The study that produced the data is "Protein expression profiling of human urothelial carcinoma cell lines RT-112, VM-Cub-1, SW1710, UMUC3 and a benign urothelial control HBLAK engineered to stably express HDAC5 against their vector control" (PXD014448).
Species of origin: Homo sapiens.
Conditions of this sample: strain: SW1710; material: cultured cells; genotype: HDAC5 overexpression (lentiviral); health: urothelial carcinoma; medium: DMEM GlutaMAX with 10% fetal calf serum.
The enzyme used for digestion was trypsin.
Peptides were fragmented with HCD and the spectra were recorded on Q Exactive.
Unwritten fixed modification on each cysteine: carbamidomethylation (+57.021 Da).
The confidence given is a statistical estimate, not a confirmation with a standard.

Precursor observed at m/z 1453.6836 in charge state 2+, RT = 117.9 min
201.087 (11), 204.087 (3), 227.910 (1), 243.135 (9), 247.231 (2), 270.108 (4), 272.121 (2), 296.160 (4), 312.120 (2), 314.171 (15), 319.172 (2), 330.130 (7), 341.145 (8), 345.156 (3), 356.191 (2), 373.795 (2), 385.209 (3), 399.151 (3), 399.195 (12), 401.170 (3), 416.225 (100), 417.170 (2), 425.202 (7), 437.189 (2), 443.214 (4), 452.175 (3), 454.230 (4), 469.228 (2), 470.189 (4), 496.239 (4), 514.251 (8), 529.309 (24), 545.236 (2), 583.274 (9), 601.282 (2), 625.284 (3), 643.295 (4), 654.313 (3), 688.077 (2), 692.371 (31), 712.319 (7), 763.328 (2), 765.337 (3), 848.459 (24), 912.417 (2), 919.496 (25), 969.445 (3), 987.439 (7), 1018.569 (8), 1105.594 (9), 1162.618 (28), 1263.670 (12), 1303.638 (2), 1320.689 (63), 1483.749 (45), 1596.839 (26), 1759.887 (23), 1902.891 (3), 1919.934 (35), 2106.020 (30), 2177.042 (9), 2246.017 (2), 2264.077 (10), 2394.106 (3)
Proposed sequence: EALEAESAWCYLYGTGSVAGVYLPGSR (firm)
Calculated monoisotopic mass: 2905.3593 Da; Mass error: -2.3 ppm; Share of listed intensity explained: 88%; Backbone bonds with an ion: 22 of 26; Organism: Homo sapiens; Residues whose order the peaks leave open: E1-A2, G20-V21, G25-R27
Peak labels: 201.09 (b2) | 243.14 (int(LE)) | 296.16 (b3-H2O) | 312.12 (int(EAE-H2O)) | 314.17 (b3) | 319.17 (y3) | 330.13 (int(EAE)) | 345.16 (int(SAW)) | 385.21 (int(ALEA)) | 399.20 (y4-NH3) | 416.23 (y4) | 425.20 (b4-H2O) | 443.21 (b4) | 496.24 (b5-H2O) | 514.25 (b5) | 529.31 (y5) | 625.28 (b6-H2O) | 643.30 (b6) | 692.37 (y6) | 712.32 (b7-H2O) | 848.46 (y8) | 919.50 (y9) | 987.44 (b9) | 1018.57 (y10) | 1105.59 (y11) | 1162.62 (y12) | 1263.67 (y13) | 1320.69 (y14) | 1483.75 (y15) | 1596.84 (y16) | 1759.89 (y17) | 1902.89 (y18-NH3) | 1919.93 (y18) | 2106.02 (y19) | 2177.04 (y20) | 2264.08 (y21)